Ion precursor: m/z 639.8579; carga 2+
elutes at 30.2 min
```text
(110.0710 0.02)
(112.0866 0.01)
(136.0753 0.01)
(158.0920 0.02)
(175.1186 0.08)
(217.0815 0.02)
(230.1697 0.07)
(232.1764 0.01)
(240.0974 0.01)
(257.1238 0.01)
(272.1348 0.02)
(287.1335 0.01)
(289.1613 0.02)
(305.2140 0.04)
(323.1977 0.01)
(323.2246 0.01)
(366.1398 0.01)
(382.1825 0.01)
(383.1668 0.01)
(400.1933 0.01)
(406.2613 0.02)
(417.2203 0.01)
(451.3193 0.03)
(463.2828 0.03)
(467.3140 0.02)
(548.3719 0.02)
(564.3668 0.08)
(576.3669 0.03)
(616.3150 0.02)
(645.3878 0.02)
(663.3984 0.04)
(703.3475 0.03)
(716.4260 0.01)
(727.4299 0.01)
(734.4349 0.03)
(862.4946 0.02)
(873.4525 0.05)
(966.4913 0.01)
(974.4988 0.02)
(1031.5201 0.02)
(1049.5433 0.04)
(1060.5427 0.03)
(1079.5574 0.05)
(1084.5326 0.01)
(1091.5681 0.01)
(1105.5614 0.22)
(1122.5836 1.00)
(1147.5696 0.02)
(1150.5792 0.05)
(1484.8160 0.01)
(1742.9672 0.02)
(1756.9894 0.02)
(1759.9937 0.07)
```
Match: [TMTpro]-TGISAQQNR
Reliability: very high, 99%
Could also be: none
Modified residues: a TMTpro tag on the N-terminus; Elemental formula: C46[13C]7H92N16[15N]2O18; Bonds covered: 8 of 8; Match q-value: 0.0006; Specificity: one end was not made by the enzyme
Peak identities:
112.0866 immonium R-17
158.0920 y1-17
175.1186 y1
272.1348 y2-17
289.1613 y2
305.2140 whole tag
400.1933 y3-17
406.2613 b1
417.2203 y3
463.2828 b2
548.3719 a3
576.3669 b3
616.3150 y5
645.3878 b4-18
663.3984 b4
703.3475 y6
716.4260 b5-18
734.4349 b5
862.4946 b6
873.4525 y8

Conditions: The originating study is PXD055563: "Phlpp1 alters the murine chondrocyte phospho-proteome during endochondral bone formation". organism=Mus musculus. Recorded for this sample: material: chondrocytes; extract: total protein (unenriched); fraction: 11. Proteolytic enzyme: trypsin. Mass spectrometer: Orbitrap Fusion Lumos.